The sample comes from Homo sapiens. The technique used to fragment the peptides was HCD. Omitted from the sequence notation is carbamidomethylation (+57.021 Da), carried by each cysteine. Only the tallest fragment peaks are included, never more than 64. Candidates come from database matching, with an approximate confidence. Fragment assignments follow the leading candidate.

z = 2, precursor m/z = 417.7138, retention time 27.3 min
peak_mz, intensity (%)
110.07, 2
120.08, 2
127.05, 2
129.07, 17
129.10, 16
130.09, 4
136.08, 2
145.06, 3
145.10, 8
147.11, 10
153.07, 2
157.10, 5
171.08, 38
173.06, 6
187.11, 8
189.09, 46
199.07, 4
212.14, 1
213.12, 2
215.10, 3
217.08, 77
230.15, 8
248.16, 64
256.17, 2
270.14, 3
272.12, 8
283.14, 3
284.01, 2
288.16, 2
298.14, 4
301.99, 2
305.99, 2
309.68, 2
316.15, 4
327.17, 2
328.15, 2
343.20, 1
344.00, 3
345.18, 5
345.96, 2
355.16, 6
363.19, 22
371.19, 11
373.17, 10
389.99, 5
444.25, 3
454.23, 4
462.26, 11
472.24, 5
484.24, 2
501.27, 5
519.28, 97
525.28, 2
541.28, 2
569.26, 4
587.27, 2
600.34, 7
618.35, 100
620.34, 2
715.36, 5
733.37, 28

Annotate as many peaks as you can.
| m/z | ion |
|---|---|
| 147.11 | y1 |
| 248.16 | y2 |
| 363.19 | y3 |
| 462.26 | y4 |
| 519.28 | y5 |
| 618.35 | y6 |
| 309.68 | y6(2+) |
| 733.37 | y7 |
| 217.08 | b2 |
| 316.15 | b3 |
| 373.17 | b4 |
| 472.24 | b5 |
| 587.27 | b6 |
| 129.10 | y1-H2O |
| 130.09 | y1-NH3 |
| 230.15 | y2-H2O |
| 345.18 | y3-H2O |
| 444.25 | y4-H2O |
| 501.27 | y5-H2O |
| 600.34 | y6-H2O |
| 715.36 | y7-H2O |
| 199.07 | b2-H2O |
| 298.14 | b3-H2O |
| 355.16 | b4-H2O |
| 454.23 | b5-H2O |
| 569.26 | b6-H2O |
| 189.09 | a2 |
| 288.16 | a3 |
| 157.10 | int. VG |
| 187.11 | int. DV-CO |
| 215.10 | int. DV |
| 256.17 | int. VGV |
| 272.12 | int. DVG |
| 371.19 | int. DVGV |

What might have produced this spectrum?
TDVGVDTK, 99%

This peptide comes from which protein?
Twinfilin-1 (TWF1, Q12792), residues 164 to 171.

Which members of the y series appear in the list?
y1, y2, y3, y4, y5, y6 and y7.

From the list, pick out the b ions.
b2, b3, b4, b5 and b6.

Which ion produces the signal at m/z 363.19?
Identity of m/z 363.19: y3 - the last 3 residues (DTK), charge 1+.